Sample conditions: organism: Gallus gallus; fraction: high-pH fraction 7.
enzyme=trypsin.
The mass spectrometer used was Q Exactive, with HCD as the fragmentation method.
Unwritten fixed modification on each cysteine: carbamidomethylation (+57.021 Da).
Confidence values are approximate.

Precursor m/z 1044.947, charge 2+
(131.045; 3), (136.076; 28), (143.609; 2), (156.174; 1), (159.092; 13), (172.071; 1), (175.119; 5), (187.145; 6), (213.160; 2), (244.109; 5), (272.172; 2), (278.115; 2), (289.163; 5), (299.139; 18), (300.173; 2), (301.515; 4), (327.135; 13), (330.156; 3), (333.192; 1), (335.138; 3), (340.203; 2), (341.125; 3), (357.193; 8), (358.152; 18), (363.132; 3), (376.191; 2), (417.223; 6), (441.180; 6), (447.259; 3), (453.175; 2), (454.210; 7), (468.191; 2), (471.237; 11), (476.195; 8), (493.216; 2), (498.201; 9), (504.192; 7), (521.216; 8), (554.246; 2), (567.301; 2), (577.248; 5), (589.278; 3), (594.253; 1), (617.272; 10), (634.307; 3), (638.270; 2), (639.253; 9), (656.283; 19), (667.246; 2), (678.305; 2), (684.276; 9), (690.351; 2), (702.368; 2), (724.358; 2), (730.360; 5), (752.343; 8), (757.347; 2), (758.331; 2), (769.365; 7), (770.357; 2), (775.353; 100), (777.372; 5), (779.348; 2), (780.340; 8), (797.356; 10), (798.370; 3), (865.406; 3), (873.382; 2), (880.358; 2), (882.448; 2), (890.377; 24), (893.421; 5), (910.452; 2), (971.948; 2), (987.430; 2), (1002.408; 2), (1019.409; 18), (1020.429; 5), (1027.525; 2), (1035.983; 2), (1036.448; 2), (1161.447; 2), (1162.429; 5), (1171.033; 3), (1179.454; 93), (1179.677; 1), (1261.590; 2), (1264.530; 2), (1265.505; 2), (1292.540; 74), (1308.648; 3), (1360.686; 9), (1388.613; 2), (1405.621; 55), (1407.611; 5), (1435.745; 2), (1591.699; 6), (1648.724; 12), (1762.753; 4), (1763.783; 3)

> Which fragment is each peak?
{"175.119": "y1", "289.163": "y2", "417.223": "y3", "577.248": "y4", "678.305": "y5", "775.353": "y6", "890.377": "y7", "1019.409": "y8", "1179.454": "y9", "1292.540": "y10", "1405.621": "y11", "1591.699": "y12", "1648.724": "y13", "1762.753": "y14", "327.135": "b2", "441.180": "b3", "498.201": "b4", "684.276": "b5", "797.356": "b6", "910.452": "b7", "757.347": "y6-H2O", "758.331": "y6-NH3", "1002.408": "y8-NH3", "1161.447": "y9-H2O", "1162.429": "y9-NH3", "638.270": "y10-NH3(2+)", "1388.613": "y11-NH3", "873.382": "y14-NH3(2+)", "667.246": "b5-NH3", "779.348": "b6-H2O", "780.340": "b6-NH3", "893.421": "b7-NH3", "299.139": "a2", "656.283": "a5", "769.365": "a6", "882.448": "a7", "1036.448": "parent-NH3(2+)", "172.071": "NG internal", "244.109": "GW internal", "278.115": "YN internal", "300.173": "WL internal", "335.138": "YNG internal", "357.193": "GWL internal", "358.152": "NGW internal", "471.237": "NGWL internal", "504.192": "TCQN internal", "521.216": "YNGW internal", "136.076": "immonium Y", "159.092": "immonium W"}

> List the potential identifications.
- YYNGWLICEDPTCQNR, probability 99%